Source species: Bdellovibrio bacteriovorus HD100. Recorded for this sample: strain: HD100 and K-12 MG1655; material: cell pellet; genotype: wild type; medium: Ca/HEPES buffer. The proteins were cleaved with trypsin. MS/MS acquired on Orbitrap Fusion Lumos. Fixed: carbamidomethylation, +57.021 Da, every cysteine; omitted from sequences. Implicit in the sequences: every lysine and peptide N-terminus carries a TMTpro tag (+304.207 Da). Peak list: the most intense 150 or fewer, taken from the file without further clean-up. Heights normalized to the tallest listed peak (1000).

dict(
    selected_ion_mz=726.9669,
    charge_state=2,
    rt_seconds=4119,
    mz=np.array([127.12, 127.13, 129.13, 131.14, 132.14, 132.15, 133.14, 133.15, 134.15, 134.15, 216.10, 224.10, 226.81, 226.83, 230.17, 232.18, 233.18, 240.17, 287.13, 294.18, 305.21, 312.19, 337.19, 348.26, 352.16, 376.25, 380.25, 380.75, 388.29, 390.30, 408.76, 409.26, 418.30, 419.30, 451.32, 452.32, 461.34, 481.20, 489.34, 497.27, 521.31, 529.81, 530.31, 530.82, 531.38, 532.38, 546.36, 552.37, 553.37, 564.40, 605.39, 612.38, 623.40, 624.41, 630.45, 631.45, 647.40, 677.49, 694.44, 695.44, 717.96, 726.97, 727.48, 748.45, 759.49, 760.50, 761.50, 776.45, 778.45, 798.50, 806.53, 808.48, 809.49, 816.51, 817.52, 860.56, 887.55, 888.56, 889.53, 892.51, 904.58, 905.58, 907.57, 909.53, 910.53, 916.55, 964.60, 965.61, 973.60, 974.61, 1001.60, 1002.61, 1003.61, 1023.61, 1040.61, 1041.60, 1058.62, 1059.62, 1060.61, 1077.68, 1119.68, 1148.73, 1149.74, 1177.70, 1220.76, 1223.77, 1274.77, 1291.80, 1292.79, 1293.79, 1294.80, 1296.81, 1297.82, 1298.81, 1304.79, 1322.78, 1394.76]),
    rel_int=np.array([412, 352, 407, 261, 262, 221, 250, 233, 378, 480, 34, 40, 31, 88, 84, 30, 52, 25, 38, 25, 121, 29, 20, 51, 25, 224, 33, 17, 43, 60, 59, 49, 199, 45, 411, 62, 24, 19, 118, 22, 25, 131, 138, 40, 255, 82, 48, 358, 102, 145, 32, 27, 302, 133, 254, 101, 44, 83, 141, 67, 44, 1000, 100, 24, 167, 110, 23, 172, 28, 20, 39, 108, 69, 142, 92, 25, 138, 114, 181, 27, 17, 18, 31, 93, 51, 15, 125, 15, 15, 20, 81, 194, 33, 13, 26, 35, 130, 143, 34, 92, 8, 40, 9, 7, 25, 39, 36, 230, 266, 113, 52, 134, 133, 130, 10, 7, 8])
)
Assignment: AIGTEILK (confidence 0.99)
PTMs: only the fixed ones; Molecular formula: C54[13C]14H119N11[15N]4O18; Monoisotopic mass: 1451.9209 Da; Share of listed intensity explained: 51%; Bond coverage: 7 of 7; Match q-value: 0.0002; From protein: Uncharacterized protein (Bd2680, Q6MJT8); Location: 822-829; Taxon: Bdellovibrio bacteriovorus; Measured neutral mass: 1451.919 Da; Order taken from the database: none
Matched peaks: 451.32 = y1; 564.40 = y2; 677.49 = y3; 806.53 = y4; 907.57 = y5; 964.60 = y6; 1077.68 = y7; 376.25 = b1; 489.34 = b2; 546.36 = b3; 647.40 = b4; 776.45 = b5; 889.53 = b6; 1002.61 = b7; 348.26 = a1; 461.34 = a2; 748.45 = a5; 717.96 = parent-18^2+; 726.97 = parent^2+; 305.21 = whole tag; 127.12 = reporter; 127.13 = reporter; 129.13 = reporter; 131.14 = reporter; 132.14 = reporter; 132.15 = reporter; 133.14 = reporter; 133.15 = reporter; 134.15 = reporter; 134.15 = reporter; 452.32 = y1 isotope; 965.61 = y6 isotope; 1003.61 = b7 isotope
Apparently also in the isolation window: IIVEGANGPITNAATK, charge 3, m/z 726.43; its peaks: 531.38 = b2; 552.37 = y2; 623.40 = y3; 630.45 = b3; 694.44 = y4; 759.49 = b4; 808.48 = y5; 816.51 = b5; 887.55 = b6; 909.53 = y6; 1001.60 = b7; 1058.62 = b8